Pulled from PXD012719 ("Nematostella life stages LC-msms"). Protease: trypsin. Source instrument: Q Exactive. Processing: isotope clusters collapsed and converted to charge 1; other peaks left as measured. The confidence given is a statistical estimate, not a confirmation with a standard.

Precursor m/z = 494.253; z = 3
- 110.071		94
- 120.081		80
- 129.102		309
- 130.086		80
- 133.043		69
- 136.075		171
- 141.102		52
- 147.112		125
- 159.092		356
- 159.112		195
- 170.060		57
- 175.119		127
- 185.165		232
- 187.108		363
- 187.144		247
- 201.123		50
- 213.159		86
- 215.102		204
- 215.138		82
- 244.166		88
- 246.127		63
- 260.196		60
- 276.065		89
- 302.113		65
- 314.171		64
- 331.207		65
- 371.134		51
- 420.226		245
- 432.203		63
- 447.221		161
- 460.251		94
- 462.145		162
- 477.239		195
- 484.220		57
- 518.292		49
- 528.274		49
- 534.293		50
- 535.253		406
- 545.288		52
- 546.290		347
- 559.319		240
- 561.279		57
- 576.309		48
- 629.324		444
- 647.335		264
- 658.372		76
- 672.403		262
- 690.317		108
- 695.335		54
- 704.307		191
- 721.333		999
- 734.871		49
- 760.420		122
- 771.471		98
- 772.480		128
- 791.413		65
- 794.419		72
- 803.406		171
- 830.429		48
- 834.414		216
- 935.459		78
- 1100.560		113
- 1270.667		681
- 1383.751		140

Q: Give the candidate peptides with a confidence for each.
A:
1. KSSSGVTLWDC(cam)IK (confident, 99%)

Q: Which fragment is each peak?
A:
y1-18 129.102
y1-17 130.086
Imm-C(cam) 133.043
y1 147.112
Imm-W 159.092
int. TL-28 187.144
int. VT 201.123
int. TL 215.138
y2 260.196
int. DC(cam) 276.065
int. WD 302.113
y3 420.226
b5 447.221
int. WDC(cam) 462.145
a6 518.292
b6-18 528.274
y4 535.253
b6 546.290
b7-18 629.324
b7 647.335
y5-17 704.307
y5 721.333
b8 760.420
y6 834.414
y7 935.459